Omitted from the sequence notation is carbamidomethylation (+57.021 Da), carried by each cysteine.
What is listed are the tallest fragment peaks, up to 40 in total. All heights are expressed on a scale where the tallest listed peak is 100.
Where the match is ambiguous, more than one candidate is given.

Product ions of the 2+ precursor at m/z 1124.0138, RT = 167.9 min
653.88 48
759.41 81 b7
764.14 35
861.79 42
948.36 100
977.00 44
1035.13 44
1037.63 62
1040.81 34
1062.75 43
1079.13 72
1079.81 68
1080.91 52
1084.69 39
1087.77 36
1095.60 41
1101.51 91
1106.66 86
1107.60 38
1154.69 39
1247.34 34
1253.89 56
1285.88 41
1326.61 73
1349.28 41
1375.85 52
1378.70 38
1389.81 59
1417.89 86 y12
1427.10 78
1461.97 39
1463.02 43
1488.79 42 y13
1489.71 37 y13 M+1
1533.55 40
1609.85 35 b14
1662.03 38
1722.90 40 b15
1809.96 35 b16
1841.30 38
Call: (carb)-SNDENGVAYFIDQLLSGQYA
Match probability: 40%
Other candidates: something else - 60%
Precursor neutral mass: 2246.013 Da

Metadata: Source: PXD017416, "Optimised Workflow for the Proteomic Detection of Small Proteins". This sample is of Bacillus subtilis subsp. subtilis str. 168 origin. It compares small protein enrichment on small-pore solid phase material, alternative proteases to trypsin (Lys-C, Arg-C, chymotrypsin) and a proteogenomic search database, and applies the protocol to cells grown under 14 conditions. Sample conditions: strain: 168 trp+; material: cells; extract: Lys-C digest; method: LTQ Orbitrap Elite, CID. Proteins were proteolysed with trypsin. Fragment ions were generated by CID. The fragment scans are low resolution (about ±0.5 m/z).